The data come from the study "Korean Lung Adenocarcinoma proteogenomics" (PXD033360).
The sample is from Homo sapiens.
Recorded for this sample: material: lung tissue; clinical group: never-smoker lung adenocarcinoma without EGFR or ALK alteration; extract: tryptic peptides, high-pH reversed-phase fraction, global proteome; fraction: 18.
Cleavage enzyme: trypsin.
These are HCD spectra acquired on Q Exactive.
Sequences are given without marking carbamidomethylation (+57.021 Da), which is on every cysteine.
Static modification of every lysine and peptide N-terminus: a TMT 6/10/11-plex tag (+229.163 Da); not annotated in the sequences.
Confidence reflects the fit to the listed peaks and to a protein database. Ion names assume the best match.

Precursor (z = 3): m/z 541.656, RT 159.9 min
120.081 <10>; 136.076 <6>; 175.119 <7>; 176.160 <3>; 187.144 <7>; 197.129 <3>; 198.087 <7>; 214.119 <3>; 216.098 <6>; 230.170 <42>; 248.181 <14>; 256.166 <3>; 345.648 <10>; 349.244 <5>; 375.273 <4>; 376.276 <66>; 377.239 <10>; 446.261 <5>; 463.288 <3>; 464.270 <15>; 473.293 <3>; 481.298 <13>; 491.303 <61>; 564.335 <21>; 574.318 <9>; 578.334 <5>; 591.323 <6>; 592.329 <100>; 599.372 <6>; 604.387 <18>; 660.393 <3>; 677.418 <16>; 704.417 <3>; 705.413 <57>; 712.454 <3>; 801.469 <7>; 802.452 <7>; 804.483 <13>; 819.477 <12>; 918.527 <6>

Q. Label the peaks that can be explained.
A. 376.276 y1 +K, 491.303 y2 +D, 604.387 y3 +L, 819.477 y5 +NT, 377.239 b1 +F, 464.270 b2 +S, 592.329 b3 +Q, 705.413 b4 +I, 804.483 b5 +V, 918.527 b6 +N, 473.293 y2-H2O, 801.469 y5-H2O, 802.452 y5-NH3, 446.261 b2-H2O, 574.318 b3-H2O, 349.244 a1, 564.335 a3, 677.418 a4, 198.087 int. SQ-H2O, 214.119 int. VN, 216.098 int. SQ, 120.081 imm. F, 230.170 intact tag

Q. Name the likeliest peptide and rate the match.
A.
#1 FSQIVNTLDK (99%)

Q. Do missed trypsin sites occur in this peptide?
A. Zero missed sites.